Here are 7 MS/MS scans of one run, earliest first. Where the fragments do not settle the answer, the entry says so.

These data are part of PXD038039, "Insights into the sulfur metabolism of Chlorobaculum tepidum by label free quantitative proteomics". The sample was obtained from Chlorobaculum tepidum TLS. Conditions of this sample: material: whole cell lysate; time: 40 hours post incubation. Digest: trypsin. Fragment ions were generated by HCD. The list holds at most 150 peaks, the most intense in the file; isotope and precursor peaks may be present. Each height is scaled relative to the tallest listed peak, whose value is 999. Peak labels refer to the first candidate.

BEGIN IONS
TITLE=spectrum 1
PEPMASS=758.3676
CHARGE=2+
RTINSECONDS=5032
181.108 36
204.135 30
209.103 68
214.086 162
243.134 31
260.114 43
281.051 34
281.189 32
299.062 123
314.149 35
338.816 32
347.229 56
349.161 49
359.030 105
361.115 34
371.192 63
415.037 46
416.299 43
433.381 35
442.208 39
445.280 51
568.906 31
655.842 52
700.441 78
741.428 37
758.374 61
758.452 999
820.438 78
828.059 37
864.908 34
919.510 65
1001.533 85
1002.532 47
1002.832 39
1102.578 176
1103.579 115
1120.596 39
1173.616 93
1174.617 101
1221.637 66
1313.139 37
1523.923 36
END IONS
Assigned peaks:
655.842 → y12(2+)
700.441 → y6
1001.533 → y9
1002.532 → y9 isotope
1102.578 → y10
1103.579 → y10 isotope
1173.616 → y11
1174.617 → y11 isotope
Ranking:
1. GM(ox)HATADDLLVAER via the M+1 peak [high, 90%]
Elemental formula: C62H103N19O23S | Theoretical neutral mass: 1513.7195 Da | Matched intensity: 22% | Backbone bonds with an ion: 5 of 13 | Order taken from the database: G1-M2, A6-D8, L9-R14

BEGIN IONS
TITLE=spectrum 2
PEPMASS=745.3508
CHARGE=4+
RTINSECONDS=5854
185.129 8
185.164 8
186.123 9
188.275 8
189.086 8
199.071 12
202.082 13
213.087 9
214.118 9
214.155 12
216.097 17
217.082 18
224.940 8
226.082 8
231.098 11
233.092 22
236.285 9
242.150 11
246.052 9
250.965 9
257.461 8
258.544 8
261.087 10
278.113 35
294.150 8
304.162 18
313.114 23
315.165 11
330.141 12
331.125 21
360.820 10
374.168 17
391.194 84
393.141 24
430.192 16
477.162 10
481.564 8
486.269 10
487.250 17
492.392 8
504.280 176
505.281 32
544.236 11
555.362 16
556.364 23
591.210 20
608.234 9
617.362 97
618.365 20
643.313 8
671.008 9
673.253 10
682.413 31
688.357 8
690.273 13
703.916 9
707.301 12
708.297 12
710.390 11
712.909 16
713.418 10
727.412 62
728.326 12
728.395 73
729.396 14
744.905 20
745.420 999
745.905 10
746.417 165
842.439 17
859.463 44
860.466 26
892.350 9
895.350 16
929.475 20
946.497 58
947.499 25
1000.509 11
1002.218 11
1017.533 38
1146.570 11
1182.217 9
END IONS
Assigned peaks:
186.123 → NV-CO internal
189.086 → DT-CO internal
199.071 → DT-H2O internal
202.082 → SN internal
213.087 → TE-H2O internal
214.118 → NV internal
214.155 → QI-CO internal
216.097 → TN internal
217.082 → DT internal
231.098 → TE internal
242.150 → QI internal
261.087 → b2-NH3
278.113 → b2
304.162 → y2
313.114 → NDT-H2O internal
315.165 → TNV internal
330.141 → SNQ internal
331.125 → NDT internal
374.168 → y3-NH3
391.194 → y3
393.141 → b3
430.192 → DTNV internal
477.162 → b4-NH3
486.269 → y4-H2O
487.250 → y4-NH3
504.280 → y4
505.281 → y4 isotope
591.210 → b5-NH3
608.234 → b5
617.362 → y5
618.365 → y5 isotope
690.273 → b6-NH3
707.301 → b6
727.412 → y6-H2O
728.395 → y6-NH3
729.396 → y6-NH3 isotope
842.439 → y7-NH3
859.463 → y7
860.466 → y7 isotope
929.475 → y8-NH3
946.497 → y8
947.499 → y8 isotope
1000.509 → y9-NH3
1017.533 → y9
1146.570 → y10
Ranking:
1. YNDTNVVIEGHTDNTGTEASNQILSER via the M+1 peak [high, 90%]
Elemental formula: C122H193N37O50 | Theoretical neutral mass: 2976.3697 Da | Matched intensity: 44% | Backbone bonds with an ion: 12 of 26 | Order taken from the database: Y1-N2, T4-N5, V7-T17, N21-Q22, E26-R27

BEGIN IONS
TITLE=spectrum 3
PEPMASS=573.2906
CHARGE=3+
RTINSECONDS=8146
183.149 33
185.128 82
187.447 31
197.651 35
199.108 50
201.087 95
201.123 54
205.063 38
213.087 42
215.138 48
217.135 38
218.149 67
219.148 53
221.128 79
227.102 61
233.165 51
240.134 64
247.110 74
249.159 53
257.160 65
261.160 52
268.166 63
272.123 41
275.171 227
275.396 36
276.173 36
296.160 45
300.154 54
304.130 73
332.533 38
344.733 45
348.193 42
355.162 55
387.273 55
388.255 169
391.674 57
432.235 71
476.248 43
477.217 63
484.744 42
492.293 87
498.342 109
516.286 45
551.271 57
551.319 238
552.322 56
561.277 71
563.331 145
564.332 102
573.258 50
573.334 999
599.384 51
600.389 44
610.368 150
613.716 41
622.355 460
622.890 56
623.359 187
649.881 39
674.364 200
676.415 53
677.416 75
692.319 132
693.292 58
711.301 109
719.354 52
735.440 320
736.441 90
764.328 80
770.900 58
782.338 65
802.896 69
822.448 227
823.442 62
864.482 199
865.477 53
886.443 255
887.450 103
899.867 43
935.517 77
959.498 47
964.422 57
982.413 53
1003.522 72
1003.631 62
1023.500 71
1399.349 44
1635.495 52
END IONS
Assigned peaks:
201.123 → y2-NH3
218.149 → y2
247.110 → b2
257.160 → y3-H2O
272.123 → EAA internal
275.171 → y3
276.173 → y3 isotope
348.193 → LAY internal
388.255 → y4
477.217 → b4-H2O
551.319 → y5
552.322 → y5 isotope
622.355 → y6
623.359 → y6 isotope
693.292 → b6-H2O
711.301 → b6
735.440 → y7
736.441 → y7 isotope
764.328 → b7-H2O
782.338 → b7
864.482 → y8
935.517 → y9
982.413 → b9
Ranking:
1. VM(ox)TFSEAAELAYLGAK via the M+1 peak [very high, 99%]
Elemental formula: C77H121N17O25S | Theoretical neutral mass: 1715.8440 Da | Matched intensity: 34% | Backbone bonds with an ion: 10 of 15 | Order taken from the database: V1-M2, T3-E6, A15-K16

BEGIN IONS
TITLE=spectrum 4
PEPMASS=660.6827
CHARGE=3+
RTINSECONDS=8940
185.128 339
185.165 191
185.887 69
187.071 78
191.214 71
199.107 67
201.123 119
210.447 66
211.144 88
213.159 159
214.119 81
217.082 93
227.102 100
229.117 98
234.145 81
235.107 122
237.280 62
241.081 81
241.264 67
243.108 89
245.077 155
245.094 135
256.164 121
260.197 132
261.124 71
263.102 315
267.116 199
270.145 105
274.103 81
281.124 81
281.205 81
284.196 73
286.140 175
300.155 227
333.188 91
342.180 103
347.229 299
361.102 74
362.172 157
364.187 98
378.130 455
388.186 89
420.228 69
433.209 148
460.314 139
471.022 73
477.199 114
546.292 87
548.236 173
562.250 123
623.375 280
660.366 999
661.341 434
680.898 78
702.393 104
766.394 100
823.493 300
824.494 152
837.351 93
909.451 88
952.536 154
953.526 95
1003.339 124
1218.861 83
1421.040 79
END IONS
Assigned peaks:
260.197 → y2
347.229 → y3
460.314 → y4
623.375 → y5
823.493 → y7
824.494 → y7 isotope
952.536 → y8
Ranking:
1. AVVNQLSADEESLYLSLK via the M+1 peak [high, 90%]
Elemental formula: C87H143N21O31 | Theoretical neutral mass: 1978.0259 Da | Matched intensity: 15% | Backbone bonds with an ion: 6 of 17 | Order taken from the database: A1-E10, S12-L13, L17-K18

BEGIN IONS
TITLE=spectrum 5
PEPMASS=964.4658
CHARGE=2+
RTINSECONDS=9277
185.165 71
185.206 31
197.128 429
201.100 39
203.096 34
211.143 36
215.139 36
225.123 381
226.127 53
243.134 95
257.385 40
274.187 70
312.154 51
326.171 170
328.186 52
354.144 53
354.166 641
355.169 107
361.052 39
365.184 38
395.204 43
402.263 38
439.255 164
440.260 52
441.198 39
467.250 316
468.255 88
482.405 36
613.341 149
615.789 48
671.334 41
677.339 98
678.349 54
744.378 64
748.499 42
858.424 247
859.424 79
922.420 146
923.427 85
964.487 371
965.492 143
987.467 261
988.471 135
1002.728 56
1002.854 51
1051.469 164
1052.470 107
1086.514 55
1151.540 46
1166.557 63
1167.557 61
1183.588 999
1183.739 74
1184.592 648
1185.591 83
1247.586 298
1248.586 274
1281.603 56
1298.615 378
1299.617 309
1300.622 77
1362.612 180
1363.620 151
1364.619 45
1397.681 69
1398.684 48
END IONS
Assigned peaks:
197.128 → a2
215.139 → IE-CO internal
225.123 → b2
226.127 → b2 isotope
243.134 → IE internal
274.187 → y2
312.154 → VDP internal
326.171 → a3
328.186 → LVD internal
354.166 → b3
355.169 → b3 isotope
439.255 → a4
440.260 → a4 isotope
441.198 → DPVE internal
467.250 → b4
468.255 → b4 isotope
613.341 → y6-CH4SO
615.789 → y11-NH3(2+)
677.339 → y6
678.349 → y6 isotope
744.378 → y7-CH4SO
858.424 → y8-CH4SO
859.424 → y8-CH4SO isotope
922.420 → y8
923.427 → y8 isotope
987.467 → y9-CH4SO
988.471 → y9-CH4SO isotope
1051.469 → y9
1052.470 → y9 isotope
1183.588 → y11-CH4SO
1184.592 → y11-CH4SO isotope
1185.591 → y11-CH4SO 2nd isotope
1247.586 → y11
1248.586 → y11 isotope
1298.615 → y12-CH4SO
1299.617 → y12-CH4SO isotope
1300.622 → y12-CH4SO 2nd isotope
1362.612 → y12
1363.620 → y12 isotope
1364.619 → y12 2nd isotope
1397.681 → y13-CH4SO
1398.684 → y13-CH4SO isotope
Ranking:
1. (pyro)-EIELVDPVENMGAQM(ox)VR [moderate, 70%]

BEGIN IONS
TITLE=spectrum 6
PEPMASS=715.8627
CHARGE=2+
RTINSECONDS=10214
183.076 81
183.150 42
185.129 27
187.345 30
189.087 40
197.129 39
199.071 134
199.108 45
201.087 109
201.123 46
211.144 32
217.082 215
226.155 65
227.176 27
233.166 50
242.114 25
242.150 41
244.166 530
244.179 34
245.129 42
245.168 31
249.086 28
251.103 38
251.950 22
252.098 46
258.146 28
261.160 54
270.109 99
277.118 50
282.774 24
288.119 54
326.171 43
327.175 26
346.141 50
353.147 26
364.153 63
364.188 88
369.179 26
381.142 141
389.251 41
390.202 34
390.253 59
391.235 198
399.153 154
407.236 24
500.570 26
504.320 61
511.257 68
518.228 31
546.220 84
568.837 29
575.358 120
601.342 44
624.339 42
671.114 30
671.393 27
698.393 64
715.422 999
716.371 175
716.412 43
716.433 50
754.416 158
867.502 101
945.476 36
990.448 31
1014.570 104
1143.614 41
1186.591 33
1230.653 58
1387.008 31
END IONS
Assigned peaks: nothing assigned
Ranking: no confident match

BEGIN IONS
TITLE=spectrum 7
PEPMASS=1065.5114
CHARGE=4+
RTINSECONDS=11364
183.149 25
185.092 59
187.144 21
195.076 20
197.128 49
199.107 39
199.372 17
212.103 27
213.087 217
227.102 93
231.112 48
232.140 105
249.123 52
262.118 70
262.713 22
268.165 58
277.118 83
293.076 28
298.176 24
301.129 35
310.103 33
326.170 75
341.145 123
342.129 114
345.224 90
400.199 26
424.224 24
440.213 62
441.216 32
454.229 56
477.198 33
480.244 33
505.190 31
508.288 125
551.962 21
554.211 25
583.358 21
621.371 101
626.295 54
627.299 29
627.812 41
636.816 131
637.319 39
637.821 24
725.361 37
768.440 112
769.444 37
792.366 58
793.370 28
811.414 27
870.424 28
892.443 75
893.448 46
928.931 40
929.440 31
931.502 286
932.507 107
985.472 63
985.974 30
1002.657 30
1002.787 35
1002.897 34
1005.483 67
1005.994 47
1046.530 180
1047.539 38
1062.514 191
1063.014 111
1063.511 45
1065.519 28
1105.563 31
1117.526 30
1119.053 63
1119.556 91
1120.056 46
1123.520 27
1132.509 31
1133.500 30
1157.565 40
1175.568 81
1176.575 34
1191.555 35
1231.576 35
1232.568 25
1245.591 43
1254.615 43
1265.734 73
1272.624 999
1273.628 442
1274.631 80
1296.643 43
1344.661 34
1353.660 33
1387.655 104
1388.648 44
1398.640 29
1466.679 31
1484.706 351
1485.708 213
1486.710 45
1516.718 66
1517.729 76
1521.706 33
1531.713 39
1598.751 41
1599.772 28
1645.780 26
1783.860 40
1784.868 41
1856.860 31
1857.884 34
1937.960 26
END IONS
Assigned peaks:
185.092 → PD-CO internal
197.128 → PV internal
199.107 → PE-CO internal
212.103 → NP internal
213.087 → PD internal
227.102 → PE internal
232.140 → y2
249.123 → FE-CO internal
262.118 → FN internal
268.165 → b3
277.118 → FE internal
301.129 → NW internal
326.170 → PDI internal
341.145 → PEN internal
342.129 → DPE internal
345.224 → y3
400.199 → NWV internal
424.224 → YFL internal
440.213 → PDIN internal
441.216 → PDIN internal isotope
454.229 → PENL internal
480.244 → b5
505.190 → PEDY internal
508.288 → y4
554.211 → PDPED internal
621.371 → y5
626.295 → PDINW internal
627.299 → PDINW internal isotope
627.812 → y10-H2O(2+)
636.816 → y10(2+)
637.319 → y10(2+) isotope
637.821 → y10(2+) 2nd isotope
725.361 → PDINWV internal
768.440 → y6
769.444 → y6 isotope
892.443 → b16(2+)
928.931 → y15-H2O(2+)
929.440 → y15-H2O(2+) isotope
931.502 → y7
932.507 → y7 isotope
1005.483 → b18(2+)
1005.994 → b18(2+) isotope
1046.530 → y8
1047.539 → y8 isotope
1062.514 → b19(2+)
1063.014 → b19(2+) isotope
1063.511 → b19(2+) 2nd isotope
1119.053 → b20(2+)
1119.556 → b20(2+) isotope
1120.056 → b20(2+) 2nd isotope
1157.565 → y9-H2O
1175.568 → y9
1176.575 → y9 isotope
1254.615 → y10-H2O
1272.624 → y10
1273.628 → y10 isotope
1274.631 → y10 2nd isotope
1387.655 → y11
1388.648 → y11 isotope
1484.706 → y12
1485.708 → y12 isotope
1486.710 → y12 2nd isotope
1598.751 → y13
1856.860 → y15-H2O
Ranking:
1. APVPDINWVGTIYHGYPENLFEFNPDPEDYFLYLGR via the M+1 peak [very high, 98%]
Elemental formula: C203H277N45O57 | Theoretical neutral mass: 4257.0160 Da | Matched intensity: 79% | Backbone bonds with an ion: 18 of 35 | Order taken from the database: A1-V3, P4-D5, I6-Y16, P17-E18, F21-F23, G35-R36